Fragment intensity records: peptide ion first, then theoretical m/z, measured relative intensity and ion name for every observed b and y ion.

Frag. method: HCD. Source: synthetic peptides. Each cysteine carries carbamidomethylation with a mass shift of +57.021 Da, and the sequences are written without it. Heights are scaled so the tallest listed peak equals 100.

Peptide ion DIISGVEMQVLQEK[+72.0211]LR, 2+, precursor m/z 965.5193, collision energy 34
175.119 : 52 "y1";
229.118 : 54 "b2";
288.203 : 27 "y2";
342.202 : 23 "b3";
429.234 : 4 "b4";
486.256 : 11 "b5";
488.319 : 17 "y3";
585.324 : 9 "b6";
617.362 : 27 "y4";
714.367 : 9 "b7";
745.420 : 43 "y5";
845.407 : 5 "b8";
858.504 : 59 "y6";
957.573 : 47 "y7";
973.466 : 4 "b9";
1072.534 : 4 "b10";
1085.631 : 48 "y8";
1216.672 : 70 "y9";
1345.714 : 100 "y10";
1444.783 : 17 "y11";
1501.804 : 41 "y12";
1588.836 : 49 "y13";
1701.920 : 4 "y14"

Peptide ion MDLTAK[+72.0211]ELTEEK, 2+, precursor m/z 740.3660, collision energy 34
147.113 : 20 "y1";
247.075 : 100 "b2";
276.155 : 24 "y2";
360.159 : 24 "b3";
405.198 : 13 "y3";
461.206 : 11 "b4";
474.748 : 5 "y7++";
506.246 : 46 "y4";
510.266 : 3 "y8++";
532.244 : 3 "b5";
560.790 : 3 "y9++";
619.330 : 35 "y5";
732.360 : 3 "b6";
748.372 : 50 "y6";
861.402 : 3 "b7";
948.488 : 61 "y7";
974.486 : 3 "b8";
1019.526 : 83 "y8";
1120.573 : 79 "y9";
1233.657 : 17 "y10";
1348.684 : 20 "y11"

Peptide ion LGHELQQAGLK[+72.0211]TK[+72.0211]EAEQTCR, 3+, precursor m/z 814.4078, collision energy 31
171.113 : 5 "b2";
175.119 : 47 "y1";
219.111 : 1 "b4++";
308.172 : 28 "b3";
339.682 : 2 "b6++";
403.711 : 7 "b7++";
437.214 : 62 "b4";
439.230 : 11 "b8++";
467.741 : 16 "b9++";
524.283 : 4 "b10++";
550.298 : 39 "b5";
597.775 : 1 "y9++";
624.341 : 8 "b11++";
674.865 : 12 "b12++";
678.357 : 57 "b6";
697.833 : 1 "y10++";
774.923 : 5 "b13++";
782.885 : 10 "y12++";
806.416 : 46 "b7";
839.444 : 7 "b14++";
874.963 : 3 "b15++";
877.453 : 64 "b8";
934.474 : 83 "b9";
939.484 : 4 "b16++";
946.463 : 1 "y15++";
1003.005 : 2 "y16++";
1047.558 : 100 "b10";
1054.037 : 2 "b18++";
1093.494 : 1 "y8";
1134.052 : 1 "b19++";
1247.674 : 36 "b11";
1348.722 : 20 "b12";
1548.838 : 2 "b13";
1677.881 : 1 "b14";
1877.960 : 1 "b16"

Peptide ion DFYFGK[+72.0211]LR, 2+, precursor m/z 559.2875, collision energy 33
175.119 : 15 "y1";
263.103 : 31 "b2";
288.203 : 6 "y2";
346.708 : 2 "y5++";
426.166 : 4 "b3";
428.240 : 1 "y6++";
488.319 : 5 "y3";
545.341 : 77 "y4";
692.409 : 100 "y5";
855.472 : 67 "y6";
1002.541 : 1 "y7"

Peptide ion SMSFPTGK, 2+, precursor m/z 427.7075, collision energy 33
147.113 : 13 "y1";
204.134 : 28 "y2";
219.080 : 15 "b2";
275.155 : 1 "y5++";
305.182 : 16 "y3";
306.112 : 3 "b3";
402.235 : 100 "y4";
549.303 : 10 "y5";
636.335 : 32 "y6";
767.376 : 2 "y7"

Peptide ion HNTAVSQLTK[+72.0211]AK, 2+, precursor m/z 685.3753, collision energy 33
147.113 : 12 "y1";
218.150 : 20 "y2";
252.109 : 100 "b2";
353.157 : 15 "b3";
369.680 : 1 "b7++";
418.266 : 25 "y3";
424.194 : 16 "b4";
476.746 : 1 "b9++";
519.314 : 29 "y4";
523.262 : 22 "b5";
610.294 : 4 "b6";
612.323 : 3 "b11++";
632.398 : 14 "y5";
738.353 : 10 "b7";
760.456 : 7 "y6";
847.488 : 48 "y7";
851.437 : 11 "b8";
946.557 : 27 "y8";
952.485 : 13 "b9";
1017.594 : 28 "y9";
1118.642 : 59 "y10";
1152.601 : 7 "b10";
1223.638 : 6 "b11";
1232.684 : 54 "y11"

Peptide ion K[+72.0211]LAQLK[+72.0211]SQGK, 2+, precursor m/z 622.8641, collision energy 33
147.113 : 5 "y1";
204.134 : 12 "y2";
314.207 : 30 "b2";
332.193 : 8 "y3";
385.245 : 30 "b3";
419.225 : 35 "y4";
466.264 : 1 "y8++";
513.303 : 10 "b4";
619.341 : 25 "y5";
626.387 : 6 "b5";
732.425 : 27 "y6";
860.484 : 20 "y7";
931.521 : 100 "y8";
1044.605 : 17 "y9"

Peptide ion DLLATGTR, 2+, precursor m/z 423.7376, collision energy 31
175.119 : 31 "y1";
229.118 : 69 "b2";
276.167 : 3 "y2";
309.682 : 2 "y6++";
333.188 : 13 "y3";
342.202 : 13 "b3";
366.224 : 1 "y7++";
413.239 : 2 "b4";
434.236 : 50 "y4";
505.273 : 100 "y5";
514.287 : 1 "b5";
571.309 : 1 "b6";
618.357 : 77 "y6";
672.356 : 1 "b7";
731.441 : 1 "y7"

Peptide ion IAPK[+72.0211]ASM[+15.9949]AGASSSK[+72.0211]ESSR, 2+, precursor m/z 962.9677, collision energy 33
175.119 : 17 "y1";
349.183 : 17 "y3";
478.226 : 6 "y4";
765.374 : 11 "y6";
822.381 : 8 "y15++";
852.406 : 11 "y7";
870.907 : 100 "y16++";
906.426 : 7 "y17++";
939.438 : 30 "y8";
1010.475 : 11 "y9";
1067.496 : 66 "y10";
1138.533 : 52 "y11";
1285.569 : 18 "y12";
1372.601 : 33 "y13";
1443.638 : 37 "y14"